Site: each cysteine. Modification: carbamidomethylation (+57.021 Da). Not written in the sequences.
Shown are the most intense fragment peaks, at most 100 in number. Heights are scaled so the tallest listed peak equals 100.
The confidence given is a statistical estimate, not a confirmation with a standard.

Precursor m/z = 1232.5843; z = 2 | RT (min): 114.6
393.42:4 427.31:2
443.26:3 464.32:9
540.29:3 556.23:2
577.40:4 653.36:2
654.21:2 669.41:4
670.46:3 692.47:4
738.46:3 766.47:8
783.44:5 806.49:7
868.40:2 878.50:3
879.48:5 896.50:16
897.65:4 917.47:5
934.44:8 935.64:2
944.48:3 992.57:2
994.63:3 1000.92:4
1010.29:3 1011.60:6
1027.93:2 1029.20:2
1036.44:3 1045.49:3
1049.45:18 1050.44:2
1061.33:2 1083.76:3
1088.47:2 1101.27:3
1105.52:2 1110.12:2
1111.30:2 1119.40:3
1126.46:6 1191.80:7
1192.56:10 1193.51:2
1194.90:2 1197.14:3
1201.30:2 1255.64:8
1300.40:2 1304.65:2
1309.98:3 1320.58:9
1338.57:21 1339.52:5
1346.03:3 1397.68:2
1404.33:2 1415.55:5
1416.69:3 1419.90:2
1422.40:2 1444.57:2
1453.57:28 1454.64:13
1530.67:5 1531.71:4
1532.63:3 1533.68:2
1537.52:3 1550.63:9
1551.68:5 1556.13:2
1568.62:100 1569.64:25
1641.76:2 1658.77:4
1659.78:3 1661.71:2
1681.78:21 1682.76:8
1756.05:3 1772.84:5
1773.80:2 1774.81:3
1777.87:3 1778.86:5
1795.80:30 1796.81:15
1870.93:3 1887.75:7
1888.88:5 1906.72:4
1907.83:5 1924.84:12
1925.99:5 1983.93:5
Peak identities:
mz,ion
427.31,b4
464.32,y4
540.29,b5
577.40,y5
669.41,b6
692.47,y6
766.47,b7-NH3
783.44,b7
806.49,y7
878.50,b8-H2O
879.48,b8-NH3
896.50,b8
897.65,b8 isotope
917.47,y8-NH3
934.44,y8
935.64,y8 isotope
994.63,b9-NH3
1011.60,b9
1049.45,y9
1050.44,y9 isotope
1126.46,b10
1192.56,y10-NH3
1193.51,y10-NH3 isotope
1255.64,b11
1320.58,y11-H2O
1338.57,y11
1339.52,y11 isotope
1397.68,b12-H2O
1415.55,b12
1416.69,b12 isotope
1453.57,y12
1454.64,y12 isotope
1530.67,b13
1531.71,b13 isotope
1550.63,y13-H2O
1568.62,y13
1569.64,y13 isotope
1641.76,b14-NH3
1658.77,b14
1659.78,b14 isotope
1681.78,y14
1682.76,y14 isotope
1772.84,b15
1773.80,b15 isotope
1795.80,y15
1796.81,y15 isotope
1887.75,b16
1888.88,b16 isotope
1906.72,y16-H2O
1907.83,y16-NH3
1924.84,y16
1925.99,y16 isotope
1983.93,b17-NH3
Proposed sequence: ILAELENIDDECDQNDIAFVK
Confidence in the match: 99%
Alternative assignments: n/a
Modifications: only the fixed ones | Formula: C105H166N26O40S | Monoisotopic mass: 2463.1475 Da | Precursor error: +2.6 ppm | Cleavages seen: 14 of 20 | Protein match: Hulk, isoform F (hlk, E1JGY6) | Location: 521-541 | Organism: Drosophila melanogaster | Precursor neutral mass: 2463.154 Da | Residues whose order the peaks leave open: I1-E4, A18-K21

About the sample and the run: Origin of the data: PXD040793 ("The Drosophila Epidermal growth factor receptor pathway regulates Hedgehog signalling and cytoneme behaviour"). This one is from Drosophila melanogaster. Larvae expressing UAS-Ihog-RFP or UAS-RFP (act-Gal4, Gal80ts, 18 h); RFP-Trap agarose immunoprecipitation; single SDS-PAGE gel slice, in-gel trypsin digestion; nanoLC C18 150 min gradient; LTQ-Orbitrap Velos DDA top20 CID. Conditions of this sample: material: whole larvae; genotype: act-Gal4, Gal80ts > UAS-Ihog-RFP; treatment: RFP-Trap pull-down of Ihog-RFP; time: 18 h transgene expression; extract: RFP-Trap immunoprecipitate. Enzymatic digestion was performed using trypsin. Mass spectrometer: LTQ Orbitrap Velos. Fragmentation method: CID. The fragment scans are low resolution (about ±0.5 m/z).